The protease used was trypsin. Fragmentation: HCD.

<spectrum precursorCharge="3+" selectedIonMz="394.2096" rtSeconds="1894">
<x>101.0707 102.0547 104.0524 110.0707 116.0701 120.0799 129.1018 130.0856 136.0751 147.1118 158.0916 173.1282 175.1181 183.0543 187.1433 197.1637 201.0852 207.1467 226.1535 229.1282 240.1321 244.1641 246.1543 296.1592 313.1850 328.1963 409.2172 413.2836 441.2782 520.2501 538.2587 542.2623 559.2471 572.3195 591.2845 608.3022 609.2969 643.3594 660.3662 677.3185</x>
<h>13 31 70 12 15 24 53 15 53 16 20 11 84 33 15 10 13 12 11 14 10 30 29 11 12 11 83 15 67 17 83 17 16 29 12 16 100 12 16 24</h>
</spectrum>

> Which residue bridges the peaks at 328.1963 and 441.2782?
Gap: 113.0819 | Match: leucine or isoleucine (L/I) | Residue mass: 113.0841

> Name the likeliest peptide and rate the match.
1) KQAIMAEYAR | 99%

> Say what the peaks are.
609.30 y5 | 175.12 y1 | 409.22 y3 | 538.26 y4 | 104.05 imm M | 441.28 b4 | 136.08 imm Y | 102.05 imm E | 572.32 b5 | 246.15 y2 | 120.08 b2-H2O++ | 158.09 y1-NH3 | 520.25 y4-H2O | 413.28 a4 | 229.13 y2-NH3 | 101.07 imm Q | 201.09 internal AE | 591.28 y5-H2O | 643.36 b6 | 313.19 internal QAI | 328.20 b3 | 240.13 b2-NH3

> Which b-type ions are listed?
b3, b4, b5 and b6.

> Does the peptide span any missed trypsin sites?
1 left uncut: after K1.